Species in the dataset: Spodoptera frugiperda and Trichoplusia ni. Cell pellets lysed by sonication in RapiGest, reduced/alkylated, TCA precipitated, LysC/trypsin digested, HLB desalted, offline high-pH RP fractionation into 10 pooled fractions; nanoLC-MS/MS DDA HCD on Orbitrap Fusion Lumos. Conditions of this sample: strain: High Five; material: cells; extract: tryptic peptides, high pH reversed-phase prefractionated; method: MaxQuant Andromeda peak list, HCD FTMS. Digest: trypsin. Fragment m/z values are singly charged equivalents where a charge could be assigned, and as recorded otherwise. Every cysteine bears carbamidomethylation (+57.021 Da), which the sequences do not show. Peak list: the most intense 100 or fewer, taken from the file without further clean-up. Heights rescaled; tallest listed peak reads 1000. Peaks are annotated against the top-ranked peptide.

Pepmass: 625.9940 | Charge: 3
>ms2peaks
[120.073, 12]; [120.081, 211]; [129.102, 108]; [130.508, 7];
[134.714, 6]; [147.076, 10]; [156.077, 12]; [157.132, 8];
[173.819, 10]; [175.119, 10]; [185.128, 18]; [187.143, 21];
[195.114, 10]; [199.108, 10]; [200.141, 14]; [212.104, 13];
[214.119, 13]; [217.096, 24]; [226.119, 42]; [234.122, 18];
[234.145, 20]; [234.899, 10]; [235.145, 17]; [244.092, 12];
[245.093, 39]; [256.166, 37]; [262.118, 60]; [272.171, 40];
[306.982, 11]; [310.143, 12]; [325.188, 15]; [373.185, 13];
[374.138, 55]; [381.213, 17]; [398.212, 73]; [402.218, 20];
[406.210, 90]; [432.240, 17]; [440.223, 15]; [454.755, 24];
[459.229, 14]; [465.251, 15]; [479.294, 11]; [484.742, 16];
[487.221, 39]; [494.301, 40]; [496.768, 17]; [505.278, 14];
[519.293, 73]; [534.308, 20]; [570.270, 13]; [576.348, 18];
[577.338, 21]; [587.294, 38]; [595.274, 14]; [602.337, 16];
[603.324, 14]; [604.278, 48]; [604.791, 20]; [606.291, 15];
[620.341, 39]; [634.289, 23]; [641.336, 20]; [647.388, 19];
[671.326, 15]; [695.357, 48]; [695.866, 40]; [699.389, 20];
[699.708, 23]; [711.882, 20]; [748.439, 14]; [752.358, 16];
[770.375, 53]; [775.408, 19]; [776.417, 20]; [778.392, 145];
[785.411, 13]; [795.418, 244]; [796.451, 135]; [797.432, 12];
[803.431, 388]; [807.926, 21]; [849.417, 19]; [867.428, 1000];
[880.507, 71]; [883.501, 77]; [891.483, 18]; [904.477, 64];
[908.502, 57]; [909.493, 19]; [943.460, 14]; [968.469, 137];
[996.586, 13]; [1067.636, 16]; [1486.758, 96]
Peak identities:
- y2+ +SK, 234.15
- y3+ +F, 381.21
- y4+ +L, 494.30
- y5+ +M(ox), 641.34
- y6+ +E, 770.38
- y7+ +P, 867.43
- y8+ +T, 968.47
- y8++, 484.74
- y12++, 695.36
- y13+ +P, 1486.76
- y14++ +K, 807.93
- b2+ +FN, 262.12
- b7+, 795.42
- b7++, 398.21
- b8+ +I, 908.50
- b8++, 454.76
- b9++ +T, 505.28
- y1-H2O+, 129.10
- y5-CH4SO+, 577.34
- y6-H2O+, 752.36
- y7-CH4SO+, 803.43
- y7-H2O+, 849.42
- y8-CH4SO+, 904.48
- b2-NH3+, 245.09
- b3-NH3+, 373.19
- b7-NH3+, 778.39
- b8-NH3+, 891.48
- b9-NH3++, 496.77
- a2+, 234.12
- a8+, 880.51
- internal PP, 195.11
- internal TP, 199.11
- internal PN, 212.10
- internal PNI, 325.19
- internal PEM(ox), 374.14
- internal PPPN, 406.21
- internal PEM(ox)L, 487.22
- internal PPPNI, 519.29
- internal PPPNIT, 620.34
- internal PEM(ox)LF, 634.29
- F immonium, 120.08
Proposed sequence: FNKPPPNITPEM(ox)LFSK
Reliability: confident
Next best: none
Precursor mass error: +0.1 ppm
Matched intensity: 75%
Bonds covered: 11 of 15
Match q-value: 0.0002
Source protein: Protein FAM98A (LOC113505056, A0A7E5WRW4)
Species: Trichoplusia ni
Measured neutral mass: 1874.960 Da